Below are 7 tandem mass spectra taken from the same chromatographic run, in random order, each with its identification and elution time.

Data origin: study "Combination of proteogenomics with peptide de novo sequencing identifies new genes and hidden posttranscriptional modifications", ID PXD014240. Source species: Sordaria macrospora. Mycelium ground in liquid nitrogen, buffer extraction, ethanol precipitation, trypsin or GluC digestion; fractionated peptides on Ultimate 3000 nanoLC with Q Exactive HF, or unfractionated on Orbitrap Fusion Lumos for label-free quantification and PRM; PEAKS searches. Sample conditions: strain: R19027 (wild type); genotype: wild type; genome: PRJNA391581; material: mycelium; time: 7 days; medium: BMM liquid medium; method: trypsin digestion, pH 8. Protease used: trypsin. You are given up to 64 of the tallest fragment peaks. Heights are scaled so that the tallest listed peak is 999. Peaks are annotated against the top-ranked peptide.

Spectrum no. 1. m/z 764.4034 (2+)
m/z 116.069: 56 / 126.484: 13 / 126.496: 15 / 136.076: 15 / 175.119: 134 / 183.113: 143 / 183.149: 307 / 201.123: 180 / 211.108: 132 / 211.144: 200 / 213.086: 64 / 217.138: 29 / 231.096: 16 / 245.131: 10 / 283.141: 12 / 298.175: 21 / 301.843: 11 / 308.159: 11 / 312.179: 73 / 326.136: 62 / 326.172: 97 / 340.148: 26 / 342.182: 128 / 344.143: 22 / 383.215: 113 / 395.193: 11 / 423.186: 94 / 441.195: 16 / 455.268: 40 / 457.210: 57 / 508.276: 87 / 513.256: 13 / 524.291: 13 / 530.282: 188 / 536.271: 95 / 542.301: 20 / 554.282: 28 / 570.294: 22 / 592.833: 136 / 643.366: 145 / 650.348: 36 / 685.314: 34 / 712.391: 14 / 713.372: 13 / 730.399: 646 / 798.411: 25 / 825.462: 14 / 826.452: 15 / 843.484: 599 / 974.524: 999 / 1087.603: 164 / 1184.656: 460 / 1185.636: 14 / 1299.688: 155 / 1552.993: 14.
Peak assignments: y1+ +R (175.119), y2+ +H (312.179), y3+ +A (383.215), y4+ +F (530.282), y5+ +I (643.366), y6+ +S (730.399), y7+ +L (843.484), y8+ +M (974.524), y9+ +I (1087.603), y10+ +P (1184.656), y10++ (592.833), y11+ +D (1299.688), y11++ (650.348), b3+ +EVD (344.143), b4+ +P (441.195), b5+ +I (554.282), b6+ +M (685.314), b7+ +L (798.411), y4-NH3+ (513.256), y6-H2O+ (712.391), y6-NH3+ (713.372), y7-NH3+ (826.452), b2-H2O+ (211.108), b3-H2O+ (326.136), b4-H2O+ (423.186), b5-H2O+ (536.271), a2+ (201.123), int. PI-CO (183.149), int. PI (211.144), int. DP (213.086), int. IM-CO (217.138), int. IM (245.131), int. DPI (326.172), int. PIM (342.182), int. PIML (455.268), int. DPIM (457.210), int. PIMLS (542.301)
Best match: EVDPIMLSIFAHR
Est. probability: 99%
tR = 77.1 min

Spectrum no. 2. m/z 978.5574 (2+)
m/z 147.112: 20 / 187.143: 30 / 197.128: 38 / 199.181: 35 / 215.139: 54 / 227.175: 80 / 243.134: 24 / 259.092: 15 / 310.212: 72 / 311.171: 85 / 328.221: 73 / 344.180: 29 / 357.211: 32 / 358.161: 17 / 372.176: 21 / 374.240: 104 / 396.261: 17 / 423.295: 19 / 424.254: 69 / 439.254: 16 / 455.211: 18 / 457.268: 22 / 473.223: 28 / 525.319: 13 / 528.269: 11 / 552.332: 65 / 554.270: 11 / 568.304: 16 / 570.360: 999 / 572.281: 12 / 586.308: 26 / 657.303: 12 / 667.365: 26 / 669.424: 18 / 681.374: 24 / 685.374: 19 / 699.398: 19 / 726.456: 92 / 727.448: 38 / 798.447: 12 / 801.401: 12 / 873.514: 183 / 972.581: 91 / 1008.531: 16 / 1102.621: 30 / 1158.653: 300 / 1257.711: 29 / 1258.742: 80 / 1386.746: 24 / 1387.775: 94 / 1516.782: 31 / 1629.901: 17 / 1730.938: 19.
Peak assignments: y1+ +K (147.112), y3+ +NL (374.240), y6+ +VPV (669.424), y7+ +G (726.456), y8+ +F (873.514), y9+ +V (972.581), y11+ +GE (1158.653), y12+ +V (1257.711), b2+ +LL (227.175), b3+ +T (328.221), b5+ +LE (570.360), b6+ +E (699.398), b7+ +V (798.447), b13+ (1386.746), y3-NH3+ (357.211), y13-NH3++ (685.374), b3-H2O+ (310.212), b4-H2O+ (423.295), b5-H2O+ (552.332), b6-H2O+ (681.374), a2+ (199.181), int. LT-CO (187.143), int. VP (197.128), int. LT (215.139), int. LE (243.134), int. EE (259.092), int. PVN (311.171), int. TLE (344.180), int. EEV (358.161), int. LEE (372.176), int. PVNL (424.254), int. TLEE (473.223)
Best match: LLTLEEVGEVFGVPVNLK
Est. probability: 99%
tR = 105.4 min

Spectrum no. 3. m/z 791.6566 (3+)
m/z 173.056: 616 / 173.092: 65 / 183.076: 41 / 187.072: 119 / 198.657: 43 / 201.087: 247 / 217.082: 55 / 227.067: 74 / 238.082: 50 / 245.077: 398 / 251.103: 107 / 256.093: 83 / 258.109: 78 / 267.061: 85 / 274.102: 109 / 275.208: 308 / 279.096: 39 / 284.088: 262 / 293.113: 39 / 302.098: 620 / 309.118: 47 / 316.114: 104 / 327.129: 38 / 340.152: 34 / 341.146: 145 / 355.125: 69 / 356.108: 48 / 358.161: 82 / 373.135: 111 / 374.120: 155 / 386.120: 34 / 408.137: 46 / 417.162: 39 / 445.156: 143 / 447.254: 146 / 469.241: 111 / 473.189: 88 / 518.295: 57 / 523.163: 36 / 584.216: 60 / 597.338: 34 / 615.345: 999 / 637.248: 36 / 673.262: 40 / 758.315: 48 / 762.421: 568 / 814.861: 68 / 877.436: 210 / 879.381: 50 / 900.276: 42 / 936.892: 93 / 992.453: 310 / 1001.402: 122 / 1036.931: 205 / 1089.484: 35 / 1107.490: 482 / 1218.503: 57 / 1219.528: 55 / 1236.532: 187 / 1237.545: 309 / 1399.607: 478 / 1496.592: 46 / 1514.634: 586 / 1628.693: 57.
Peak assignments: y2+ +KK (275.208), y4+ +GD (447.254), y5+ +A (518.295), y6+ +P (615.345), y7+ +F (762.421), y8+ +D (877.436), y9+ +D (992.453), y10+ +D (1107.490), y11+ +E (1236.532), y12+ +Y (1399.607), y13+ +D (1514.634), b2+ +DG (173.056), b3+ +E (302.098), b4+ +A (373.135), y6-H2O+ (597.338), y10-H2O+ (1089.484), y11-H2O+ (1218.503), y11-NH3+ (1219.528), y13-H2O+ (1496.592), b3-H2O+ (284.088), b4-H2O+ (355.125), a3+ (274.102), int. EA-CO (173.092), int. EA-H2O (183.076), int. GE (187.072), int. EA (201.087), int. ED-CO (217.082), int. ED-H2O (227.067), int. ED (245.077), int. DY-CO (251.103), int. GEA (258.109), int. DY (279.096), int. YE (293.113), int. AED (316.114), int. DEI-H2O (340.152), int. PAGD (341.146), int. EDE-H2O (356.108), int. DEI (358.161), int. EDE (374.120), int. DYE (408.137), int. EAED (445.156), int. PAGDK (469.241), int. DEID (473.189)
Best match: DGEAEDEIDYEDDDFPAGDKK
Est. probability: 99%
tR = 44.0 min

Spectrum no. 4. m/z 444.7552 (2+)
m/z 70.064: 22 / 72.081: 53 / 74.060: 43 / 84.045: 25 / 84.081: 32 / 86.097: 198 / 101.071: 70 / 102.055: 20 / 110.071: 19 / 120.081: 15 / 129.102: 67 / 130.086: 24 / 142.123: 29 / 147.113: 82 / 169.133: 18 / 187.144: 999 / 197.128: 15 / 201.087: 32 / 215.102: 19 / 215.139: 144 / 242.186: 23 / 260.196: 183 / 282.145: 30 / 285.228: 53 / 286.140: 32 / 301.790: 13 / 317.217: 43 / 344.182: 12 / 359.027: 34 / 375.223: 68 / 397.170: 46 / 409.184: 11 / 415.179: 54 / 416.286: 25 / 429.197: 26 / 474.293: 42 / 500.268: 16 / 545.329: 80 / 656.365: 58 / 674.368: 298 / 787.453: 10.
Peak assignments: y1+ +K (147.113), y2+ +L (260.196), y3+ +D (375.223), y4+ +V (474.293), y5+ +A (545.329), y6+ +E (674.368), y7+ +I (787.453), b2+ +TI (215.139), b3+ +E (344.182), y1-H2O+ (129.102), y1-NH3+ (130.086), y2-H2O+ (242.186), y6-H2O+ (656.365), b2-H2O+ (197.128), a1+ (74.060), a2+ (187.144), int. EA (201.087), int. VD (215.102), int. AVD (286.140), int. EAVD (415.179), Imm-V (72.081), Imm-E-H2O (84.045), Imm-K-NH3 (84.081), Imm-L/I (86.097), Imm-E (102.055)
Best match: TIEAVDLK
Est. probability: 99%
tR = 28.6 min

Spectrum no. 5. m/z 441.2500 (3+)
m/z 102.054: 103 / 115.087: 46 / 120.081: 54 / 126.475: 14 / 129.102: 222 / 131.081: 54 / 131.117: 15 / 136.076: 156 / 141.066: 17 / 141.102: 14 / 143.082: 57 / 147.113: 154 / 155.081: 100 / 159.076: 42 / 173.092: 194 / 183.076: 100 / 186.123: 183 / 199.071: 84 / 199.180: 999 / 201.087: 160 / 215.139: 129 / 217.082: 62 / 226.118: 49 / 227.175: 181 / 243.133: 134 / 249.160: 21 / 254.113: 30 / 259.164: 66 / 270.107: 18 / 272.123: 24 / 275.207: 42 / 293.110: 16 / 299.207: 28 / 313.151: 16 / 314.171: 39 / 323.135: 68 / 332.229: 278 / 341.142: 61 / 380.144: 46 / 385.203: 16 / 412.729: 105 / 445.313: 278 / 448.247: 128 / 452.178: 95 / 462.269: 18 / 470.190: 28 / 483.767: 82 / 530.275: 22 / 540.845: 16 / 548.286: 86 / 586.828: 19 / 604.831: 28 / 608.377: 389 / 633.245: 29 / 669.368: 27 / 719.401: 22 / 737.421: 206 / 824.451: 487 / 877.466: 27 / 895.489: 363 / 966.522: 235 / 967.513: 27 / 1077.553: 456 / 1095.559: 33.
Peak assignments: y1+ +K (147.113), y2+ +K (275.207), y3+ +G (332.229), y4+ +L (445.313), y5+ +Y (608.377), y6+ +E (737.421), y7+ +S (824.451), y7++ (412.729), y8+ +A (895.489), y8++ (448.247), y9+ +A (966.522), y9++ (483.767), y10+ +E (1095.559), y10++ (548.286), y11++ +I (604.831), b2+ +LI (227.175), y1-H2O+ (129.102), y6-H2O+ (719.401), y10-H2O+ (1077.553), a2+ (199.180), int. AA-CO (115.087), int. AS-CO (131.081), int. AS-H2O (141.066), int. AA (143.082), int. AS (159.076), int. EA-CO (173.092), int. EA-H2O (183.076), int. GK (186.123), int. SE-H2O (199.071), int. EA (201.087), int. IE-CO (215.139), int. SE (217.082), int. IE (243.133), int. EAA-H2O (254.113), int. EAA (272.123), int. LGK (299.207), int. IEA (314.171), int. SEY (380.144), int. YLGK (462.269), Imm-E (102.054), Imm-Y (136.076)
Best match: LIEAASEYLGKK
Est. probability: 99%
tR = 34.3 min

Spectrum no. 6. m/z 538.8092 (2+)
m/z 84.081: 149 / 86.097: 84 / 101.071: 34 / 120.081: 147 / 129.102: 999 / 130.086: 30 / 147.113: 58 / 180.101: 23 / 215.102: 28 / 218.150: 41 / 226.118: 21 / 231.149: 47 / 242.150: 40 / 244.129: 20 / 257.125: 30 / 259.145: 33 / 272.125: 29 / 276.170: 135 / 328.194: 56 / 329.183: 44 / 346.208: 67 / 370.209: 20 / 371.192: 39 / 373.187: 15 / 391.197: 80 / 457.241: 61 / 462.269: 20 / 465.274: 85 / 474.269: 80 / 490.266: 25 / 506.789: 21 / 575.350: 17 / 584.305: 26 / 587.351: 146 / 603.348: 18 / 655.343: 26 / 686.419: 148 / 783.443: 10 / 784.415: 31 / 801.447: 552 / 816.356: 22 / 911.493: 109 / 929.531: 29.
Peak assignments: y1+ +K (147.113), y2+ +A (218.150), y3+ +Q (346.208), y4+ +Q (474.269), y5+ +I (587.351), y6+ +V (686.419), y7+ +D (801.447), y8++ +K (465.274), b2+ +FK (276.170), b3+ +D (391.197), b4+ +V (490.266), b5+ +I (603.348), y1-H2O+ (129.102), y1-NH3+ (130.086), y3-NH3+ (329.183), y4-NH3+ (457.241), y7-H2O+ (783.443), y7-NH3+ (784.415), b2-NH3+ (259.145), b3-H2O+ (373.187), a4+ (462.269), int. DV (215.102), int. IQ (242.150), int. KD (244.129), int. QQ (257.125), int. IQQ (370.209), Imm-K-NH3 (84.081), Imm-L/I (86.097), Imm-Q (101.071), Imm-F (120.081)
Best match: FKDVIQQAK
Est. probability: 99%
tR = 12.2 min

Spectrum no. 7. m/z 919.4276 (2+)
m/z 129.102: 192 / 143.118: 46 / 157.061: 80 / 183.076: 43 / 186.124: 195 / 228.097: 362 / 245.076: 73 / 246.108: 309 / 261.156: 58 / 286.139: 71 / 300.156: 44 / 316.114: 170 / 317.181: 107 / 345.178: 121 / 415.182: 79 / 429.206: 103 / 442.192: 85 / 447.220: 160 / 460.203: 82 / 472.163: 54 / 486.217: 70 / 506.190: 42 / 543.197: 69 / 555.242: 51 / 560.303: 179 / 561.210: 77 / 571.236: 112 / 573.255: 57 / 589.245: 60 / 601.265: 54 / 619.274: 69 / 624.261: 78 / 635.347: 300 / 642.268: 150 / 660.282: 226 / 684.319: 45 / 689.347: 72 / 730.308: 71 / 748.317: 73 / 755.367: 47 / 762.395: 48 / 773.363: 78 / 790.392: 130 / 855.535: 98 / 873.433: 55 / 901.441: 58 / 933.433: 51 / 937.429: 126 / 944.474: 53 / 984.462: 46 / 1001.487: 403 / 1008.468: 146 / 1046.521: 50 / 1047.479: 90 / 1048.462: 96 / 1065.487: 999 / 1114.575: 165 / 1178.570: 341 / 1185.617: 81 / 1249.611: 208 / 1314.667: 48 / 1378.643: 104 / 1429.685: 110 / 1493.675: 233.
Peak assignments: y2+ +KN (261.156), y4+ +EG (447.220), y5+ +L (560.303), y6+ +E (689.347), y7+ +T (790.392), y8+ +M(ox) (937.429), y9+ +A (1008.468), y10+ +G (1065.487), y11+ +I (1178.570), y12+ +A (1249.611), y13+ +E (1378.643), y14+ +D (1493.675), b3+ +SSA (246.108), b4+ +V (345.178), b5+ +D (460.203), b6+ +E (589.245), b7+ +A (660.282), b8+ +I (773.363), b11+ +GAM(ox) (1048.462), y4-H2O+ (429.206), y8-CH4SO+ (873.433), y9-CH4SO+ (944.474), y10-CH4SO+ (1001.487), y10-H2O+ (1047.479), y11-CH4SO+ (1114.575), y12-CH4SO+ (1185.617), y14-CH4SO+ (1429.685), b2-H2O+ (157.061), b3-H2O+ (228.097), b5-H2O+ (442.192), b6-H2O+ (571.236), b7-H2O+ (642.268), b11-CH4SO+ (984.462), a4+ (317.181), int. GK (186.124), int. DE (245.076), int. AVD (286.139), int. LEG (300.156), int. DEA (316.114), int. AVDE (415.182)
Best match: SSAVDEAIGAM(ox)TELEGKN
Est. probability: 99%
tR = 47.4 min